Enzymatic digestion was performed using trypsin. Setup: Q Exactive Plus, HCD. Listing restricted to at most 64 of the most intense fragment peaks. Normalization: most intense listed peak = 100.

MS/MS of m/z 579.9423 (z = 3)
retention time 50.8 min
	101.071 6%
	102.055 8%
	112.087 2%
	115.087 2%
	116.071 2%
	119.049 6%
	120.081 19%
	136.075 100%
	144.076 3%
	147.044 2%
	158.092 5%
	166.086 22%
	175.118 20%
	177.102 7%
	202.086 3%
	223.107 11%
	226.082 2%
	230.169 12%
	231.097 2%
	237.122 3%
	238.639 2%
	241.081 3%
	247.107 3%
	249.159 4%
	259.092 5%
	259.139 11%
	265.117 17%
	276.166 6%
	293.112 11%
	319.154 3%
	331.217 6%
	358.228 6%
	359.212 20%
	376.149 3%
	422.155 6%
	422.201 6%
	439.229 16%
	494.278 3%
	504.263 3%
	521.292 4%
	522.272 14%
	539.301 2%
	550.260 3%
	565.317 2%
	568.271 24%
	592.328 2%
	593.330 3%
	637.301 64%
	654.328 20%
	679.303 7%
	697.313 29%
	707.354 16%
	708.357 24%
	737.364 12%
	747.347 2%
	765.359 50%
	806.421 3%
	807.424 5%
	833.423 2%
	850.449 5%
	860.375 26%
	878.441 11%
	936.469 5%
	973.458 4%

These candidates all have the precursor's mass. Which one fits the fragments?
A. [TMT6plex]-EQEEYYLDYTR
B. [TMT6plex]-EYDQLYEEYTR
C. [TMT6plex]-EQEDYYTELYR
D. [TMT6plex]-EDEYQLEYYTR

Answer: B ([TMT6plex]-EYDQLYEEYTR).

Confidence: 99%
Peak assignments: imm(Y) 136.075 | b3 637.301 | b4 765.359 | y5 697.313 | y6 860.375 | y4 568.271 | b1 359.212 | y1 175.118 | internal YT 265.117 | y3 439.229 | b2 522.272 | cleaved tag 230.169 | a4 737.364 | internal YE 293.112 | y2-17 259.139 | b5 878.441 | imm(E) 102.055 | y5-18 679.303 | a1 331.217 | y2 276.166 | imm(Q) 101.071 | internal YEE 422.155 | y3-17 422.201 | y1-17 158.092 | internal EE 259.092 | a5 850.449 | y7 973.458 | internal YT-28 237.122 | y4-18 550.260 | internal EE-18 241.081 | a2 494.278 | internal YT-18 247.107 | b2-18 504.263 | b4-18 747.347 | imm(R-17) 112.087 | internal EE-28 231.097